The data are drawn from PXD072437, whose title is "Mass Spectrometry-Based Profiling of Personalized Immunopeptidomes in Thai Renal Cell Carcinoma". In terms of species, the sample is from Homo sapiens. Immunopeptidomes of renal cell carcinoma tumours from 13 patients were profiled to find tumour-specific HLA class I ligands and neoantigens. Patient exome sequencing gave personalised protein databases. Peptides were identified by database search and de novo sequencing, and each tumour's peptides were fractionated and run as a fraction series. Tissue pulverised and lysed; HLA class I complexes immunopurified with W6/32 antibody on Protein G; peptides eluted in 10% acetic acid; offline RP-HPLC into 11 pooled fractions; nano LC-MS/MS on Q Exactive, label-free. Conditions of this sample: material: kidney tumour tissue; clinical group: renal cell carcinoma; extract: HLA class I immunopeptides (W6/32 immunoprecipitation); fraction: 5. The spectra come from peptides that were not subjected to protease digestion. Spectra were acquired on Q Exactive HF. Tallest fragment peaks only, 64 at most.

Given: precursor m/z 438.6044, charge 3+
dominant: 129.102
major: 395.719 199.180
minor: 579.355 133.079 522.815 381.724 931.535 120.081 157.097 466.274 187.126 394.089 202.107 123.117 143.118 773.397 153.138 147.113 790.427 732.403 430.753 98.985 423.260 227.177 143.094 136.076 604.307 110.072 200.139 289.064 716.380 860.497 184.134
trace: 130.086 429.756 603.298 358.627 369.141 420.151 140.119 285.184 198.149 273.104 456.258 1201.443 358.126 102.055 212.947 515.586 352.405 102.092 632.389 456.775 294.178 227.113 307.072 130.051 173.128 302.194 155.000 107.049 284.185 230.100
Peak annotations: imm(F) = 120.081, a2 = 129.102, y1-NH3 = 130.086, imm(Y) = 136.076, y1 = 147.113, b2 = 157.097, int II-CO = 199.180, int AK = 200.139, int II = 227.177, y2 = 294.178, y6²⁺ = 430.753, y7²⁺ = 466.274, y8²⁺ = 522.815, y9²⁺ = 579.355, y4 = 604.307, y5 = 732.403, y6 = 860.497, y7 = 931.535
Possible identities: {"GVIIAKKYFFK": "99%"}
Chemical formula: C67H104N14O13 | Calculated monoisotopic mass: 1312.7907 Da | Error: +0.5 ppm | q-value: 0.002 | Source protein: Hepatitis A virus cellular receptor 1 (HAVCR1, Q96D42) | Residues: 312-322 | Neutral mass: 1312.791 Da